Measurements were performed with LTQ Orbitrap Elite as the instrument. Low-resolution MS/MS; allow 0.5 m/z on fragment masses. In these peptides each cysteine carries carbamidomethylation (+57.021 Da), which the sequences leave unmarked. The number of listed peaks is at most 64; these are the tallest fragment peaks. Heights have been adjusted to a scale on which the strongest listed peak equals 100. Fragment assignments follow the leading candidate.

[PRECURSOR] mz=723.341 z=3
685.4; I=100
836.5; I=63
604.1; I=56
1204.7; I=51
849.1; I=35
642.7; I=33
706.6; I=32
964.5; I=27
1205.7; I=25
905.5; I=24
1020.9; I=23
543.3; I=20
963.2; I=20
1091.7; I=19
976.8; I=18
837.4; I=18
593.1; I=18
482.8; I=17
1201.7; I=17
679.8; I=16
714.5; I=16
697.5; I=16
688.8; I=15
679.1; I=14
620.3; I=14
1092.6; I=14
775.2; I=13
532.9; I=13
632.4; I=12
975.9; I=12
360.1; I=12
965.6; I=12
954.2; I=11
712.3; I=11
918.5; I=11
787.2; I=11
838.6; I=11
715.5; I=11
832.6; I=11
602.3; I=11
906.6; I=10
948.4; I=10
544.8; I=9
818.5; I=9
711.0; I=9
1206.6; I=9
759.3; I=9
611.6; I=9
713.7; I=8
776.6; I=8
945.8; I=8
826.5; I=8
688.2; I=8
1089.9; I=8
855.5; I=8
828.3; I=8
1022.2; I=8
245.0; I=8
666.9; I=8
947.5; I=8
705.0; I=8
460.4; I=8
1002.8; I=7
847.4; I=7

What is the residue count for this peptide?
Peptide length = 18 residues.

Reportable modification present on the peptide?
The answer is no.

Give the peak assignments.
y5 at 460.4, y8 at 836.5, y9 at 964.5, y9^2 at 482.8, y11^2 at 632.4, y15^3 at 604.1, y17^3 at 685.4, b2 at 245.0, b7 at 905.5, b9 at 1204.7, b10^2 at 666.9, b16^2 at 975.9, y9-NH3 at 947.5, b3 or y10^3 at 360.1, b5-H2O or y6-H2O at 602.3, y6 or b5 at 620.3, y13^2 or b12^2 at 775.2, y8 13C at 837.4, b7 13C at 906.6, y9 13C at 965.6, b9 13C at 1205.7

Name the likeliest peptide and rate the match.
DEDLFREWLKDTCGANAK (prob. 0.99)

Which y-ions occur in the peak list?
y5, y8, y9, y11, y15 and y17.

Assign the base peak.
m/z 685.4 = y17^3; the last 17 residues (EDLFREWLKDTCGANAK), charge 3+.